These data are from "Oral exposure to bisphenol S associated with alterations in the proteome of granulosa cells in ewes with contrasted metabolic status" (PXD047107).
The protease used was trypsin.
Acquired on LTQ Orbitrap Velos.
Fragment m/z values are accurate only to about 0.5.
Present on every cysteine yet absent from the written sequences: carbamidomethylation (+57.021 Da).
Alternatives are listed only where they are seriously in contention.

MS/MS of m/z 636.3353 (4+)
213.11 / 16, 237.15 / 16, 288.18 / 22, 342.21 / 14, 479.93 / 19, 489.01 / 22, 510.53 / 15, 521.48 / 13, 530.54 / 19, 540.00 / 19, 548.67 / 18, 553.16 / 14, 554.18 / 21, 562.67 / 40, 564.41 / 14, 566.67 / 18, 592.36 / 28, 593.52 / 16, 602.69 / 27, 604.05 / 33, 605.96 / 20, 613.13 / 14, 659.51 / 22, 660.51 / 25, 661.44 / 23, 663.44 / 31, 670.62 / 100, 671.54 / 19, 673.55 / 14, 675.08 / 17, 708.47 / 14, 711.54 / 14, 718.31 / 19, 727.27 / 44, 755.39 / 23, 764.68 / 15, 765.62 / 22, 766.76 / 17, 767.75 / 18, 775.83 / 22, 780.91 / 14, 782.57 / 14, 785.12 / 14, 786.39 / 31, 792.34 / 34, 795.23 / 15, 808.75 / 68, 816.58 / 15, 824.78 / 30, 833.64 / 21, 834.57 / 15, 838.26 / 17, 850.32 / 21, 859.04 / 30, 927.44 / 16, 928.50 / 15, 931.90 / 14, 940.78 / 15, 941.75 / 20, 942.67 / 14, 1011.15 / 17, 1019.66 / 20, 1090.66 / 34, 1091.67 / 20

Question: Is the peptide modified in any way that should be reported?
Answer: No.

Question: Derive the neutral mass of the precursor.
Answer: Neutral mass: 2541.312 Da; formula: (m/z − 1.00728) × 4.

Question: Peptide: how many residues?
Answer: Length: 22 residues.

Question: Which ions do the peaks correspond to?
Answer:
* 489.01 = y(9)^2+
* 562.67 = y(10)^2+
* 613.13 = y(11)^2+
* 670.62 = y(12)^2+
* 727.27 = y(13)^2+
* 808.75 = y(14)^2+
* 859.04 = y(15)^2+
* 940.78 = y(16)^2+
* 792.34 = y(20)^3+
* 663.44 = b(6)
* 927.44 = b(8)
* 1090.66 = b(9)
* 604.05 = y(11)-H2O^2+
* 1091.67 = b(9) iso1

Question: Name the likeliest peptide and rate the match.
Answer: APDELHYTYLDTFGRPVIVAHK
Probability correct: 0.99
Other contenders: n/a

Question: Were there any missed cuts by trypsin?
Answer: No site was missed.

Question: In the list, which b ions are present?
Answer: b6, b8 and b9.

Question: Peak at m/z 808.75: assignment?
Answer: The ion y(14)^2+ accounts for m/z 808.75: the last 14 residues (YLDTFGRPVIVAHK), charge 2+.